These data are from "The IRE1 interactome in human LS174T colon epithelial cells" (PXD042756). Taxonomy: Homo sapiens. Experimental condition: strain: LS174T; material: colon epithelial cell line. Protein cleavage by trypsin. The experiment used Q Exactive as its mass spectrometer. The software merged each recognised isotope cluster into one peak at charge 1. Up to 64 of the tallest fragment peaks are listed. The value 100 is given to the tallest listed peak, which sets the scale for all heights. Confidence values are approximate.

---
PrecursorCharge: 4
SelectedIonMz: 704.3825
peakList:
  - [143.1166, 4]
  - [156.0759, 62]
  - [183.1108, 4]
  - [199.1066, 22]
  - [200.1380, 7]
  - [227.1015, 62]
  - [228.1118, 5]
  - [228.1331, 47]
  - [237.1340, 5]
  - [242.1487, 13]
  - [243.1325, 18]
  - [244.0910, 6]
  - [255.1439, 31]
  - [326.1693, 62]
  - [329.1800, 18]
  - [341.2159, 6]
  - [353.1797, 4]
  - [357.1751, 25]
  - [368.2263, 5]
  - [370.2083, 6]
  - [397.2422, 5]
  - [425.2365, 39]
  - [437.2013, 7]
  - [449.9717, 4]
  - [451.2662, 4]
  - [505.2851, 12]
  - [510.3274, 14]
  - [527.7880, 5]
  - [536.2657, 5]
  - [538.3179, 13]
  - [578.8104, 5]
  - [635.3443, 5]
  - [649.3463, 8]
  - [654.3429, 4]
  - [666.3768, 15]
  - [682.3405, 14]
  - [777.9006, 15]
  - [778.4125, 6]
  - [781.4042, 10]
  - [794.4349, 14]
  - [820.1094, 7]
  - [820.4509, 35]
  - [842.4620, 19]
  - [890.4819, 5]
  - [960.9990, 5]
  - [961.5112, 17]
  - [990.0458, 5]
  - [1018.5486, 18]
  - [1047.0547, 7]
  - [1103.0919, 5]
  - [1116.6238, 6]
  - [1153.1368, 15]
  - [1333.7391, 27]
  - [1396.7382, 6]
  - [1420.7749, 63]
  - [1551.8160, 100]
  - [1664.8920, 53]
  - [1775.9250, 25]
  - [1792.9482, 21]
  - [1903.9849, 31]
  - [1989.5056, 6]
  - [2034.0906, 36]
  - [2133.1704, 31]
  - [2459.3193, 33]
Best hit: GGLEPEVVLQQLMSGLAHLHSLHIVH (99%)
PTMs: none; Calculated monoisotopic mass: 2813.5011 Da; Precursor error: -0.1 ppm; Cleavages seen: 16 of 25; Measured neutral mass: 2813.501 Da; Termini: one end was not made by the enzyme
Explained peaks:
| m/z | ion |
|---|---|
| 156.0759 | y1 |
| 255.1439 | y2 |
| 368.2263 | y3 |
| 505.2851 | y4 |
| 842.4620 | y7 |
| 1333.7391 | y12 |
| 1420.7749 | y13 |
| 1551.8160 | y14 |
| 1664.8920 | y15 |
| 1792.9482 | y16 |
| 960.9990 | y17^2 |
| 2034.0906 | y18 |
| 2133.1704 | y19 |
| 1116.6238 | y20^2 |
| 820.1094 | y22^3 |
| 228.1331 | b3 |
| 357.1751 | b4 |
| 682.3405 | b7 |
| 781.4042 | b8 |
| 237.1340 | y2-H2O |
| 1775.9250 | y16-NH3 |
| 1903.9849 | y17-NH3 |
| 1047.0547 | b20-NH3^2 |
| 200.1380 | a3 |
| 329.1800 | a4 |
| 654.3429 | a7 |
| 199.1066 | EP-CO internal |
| 227.1015 | EP internal |
| 242.1487 | LQ internal |
| 243.1325 | LE internal |
| 326.1693 | PEV internal |
| 341.2159 | VLQ internal |
| 370.2083 | LQQ internal |
| 425.2365 | PEVV internal |
| 451.2662 | LHSL internal |
| 538.3179 | PEVVL internal |
| 666.3768 | PEVVLQ internal |